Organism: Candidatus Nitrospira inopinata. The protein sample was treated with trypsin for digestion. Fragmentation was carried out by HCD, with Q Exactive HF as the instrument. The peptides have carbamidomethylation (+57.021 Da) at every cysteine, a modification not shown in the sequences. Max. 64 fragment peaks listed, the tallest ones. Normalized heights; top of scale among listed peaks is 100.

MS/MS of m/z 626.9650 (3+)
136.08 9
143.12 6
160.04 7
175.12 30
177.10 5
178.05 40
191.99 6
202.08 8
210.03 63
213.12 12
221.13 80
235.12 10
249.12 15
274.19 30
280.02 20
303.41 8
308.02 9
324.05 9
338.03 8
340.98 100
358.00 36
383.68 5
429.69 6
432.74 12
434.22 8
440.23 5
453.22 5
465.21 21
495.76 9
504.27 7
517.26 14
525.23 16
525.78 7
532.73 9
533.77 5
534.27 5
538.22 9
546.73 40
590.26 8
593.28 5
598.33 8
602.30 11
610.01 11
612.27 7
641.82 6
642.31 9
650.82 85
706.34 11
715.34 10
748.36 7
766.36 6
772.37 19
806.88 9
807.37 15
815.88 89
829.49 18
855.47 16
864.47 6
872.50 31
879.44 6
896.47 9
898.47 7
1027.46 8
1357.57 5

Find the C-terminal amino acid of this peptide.
That is arginine (R).

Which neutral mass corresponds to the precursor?
Multiplying (m/z − 1.00728) by 3 gives a neutral mass of 1877.873 Da.

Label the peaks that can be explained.
mz,ion
175.12,y1
274.19,y2
864.47,y7
432.74,y7++
533.77,y9++
602.30,y10++
650.82,y11++
715.34,y12++
772.37,y13++
815.88,y14++
593.28,y15+++
249.12,b2
641.82,y11-H2O++
642.31,y11-NH3++
706.34,y12-H2O++
806.88,y14-H2O++
807.37,y14-NH3++
221.13,a2
202.08,internal SN
235.12,internal PH

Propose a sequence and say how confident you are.
TFSNEPHSDFSRAEVR
Posterior probability: 99%